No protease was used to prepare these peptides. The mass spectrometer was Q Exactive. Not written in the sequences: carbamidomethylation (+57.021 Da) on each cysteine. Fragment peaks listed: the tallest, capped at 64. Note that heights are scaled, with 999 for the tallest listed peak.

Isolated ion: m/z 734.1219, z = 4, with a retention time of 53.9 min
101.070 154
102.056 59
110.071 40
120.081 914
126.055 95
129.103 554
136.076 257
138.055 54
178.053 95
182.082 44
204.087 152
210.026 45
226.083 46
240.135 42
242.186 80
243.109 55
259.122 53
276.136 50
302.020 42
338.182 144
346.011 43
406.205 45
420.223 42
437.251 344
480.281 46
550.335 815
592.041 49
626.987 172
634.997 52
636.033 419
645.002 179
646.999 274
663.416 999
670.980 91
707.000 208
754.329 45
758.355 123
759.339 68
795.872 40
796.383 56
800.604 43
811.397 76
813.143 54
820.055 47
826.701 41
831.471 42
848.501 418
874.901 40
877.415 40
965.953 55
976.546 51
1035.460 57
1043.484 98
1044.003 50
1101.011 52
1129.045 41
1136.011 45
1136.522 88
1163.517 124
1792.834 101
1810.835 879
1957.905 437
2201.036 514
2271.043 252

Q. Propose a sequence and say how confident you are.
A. IKQNCDQFEKLGEYGFQNALIVRY
Match probability: 0.98

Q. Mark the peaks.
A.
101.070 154 imm. Q
102.056 59 imm. E
110.071 40 unknown
120.081 914 imm. F
126.055 95 unknown
129.103 554 unknown
136.076 257 imm. Y
138.055 54 unknown
178.053 95 unknown
182.082 44 y1
204.087 152 unknown
210.026 45 unknown
226.083 46 unknown
240.135 42 unknown
242.186 80 b2
243.109 55 QN internal
259.122 53 unknown
276.136 50 QF internal
302.020 42 unknown
338.182 144 y2
346.011 43 unknown
406.205 45 unknown
420.223 42 y3-NH3
437.251 344 y3
480.281 46 unknown
550.335 815 y4
592.041 49 unknown
626.987 172 unknown
634.997 52 unknown
636.033 419 unknown
645.002 179 unknown
646.999 274 unknown
663.416 999 y5
670.980 91 unknown
707.000 208 unknown
754.329 45 unknown
758.355 123 unknown
759.339 68 b6
795.872 40 b13²⁺
796.383 56 unknown
800.604 43 unknown
811.397 76 unknown
813.143 54 unknown
820.055 47 unknown
826.701 41 unknown
831.471 42 y7-NH3
848.501 418 y7
874.901 40 unknown
877.415 40 b14²⁺
965.953 55 unknown
976.546 51 y8
1035.460 57 unknown
1043.484 98 b17²⁺
1044.003 50 unknown
1101.011 52 unknown
1129.045 41 unknown
1136.011 45 b19²⁺
1136.522 88 b19²⁺ isotope
1163.517 124 b9
1792.834 101 b15-H2O
1810.835 879 b15
1957.905 437 b16
2201.036 514 unknown
2271.043 252 b19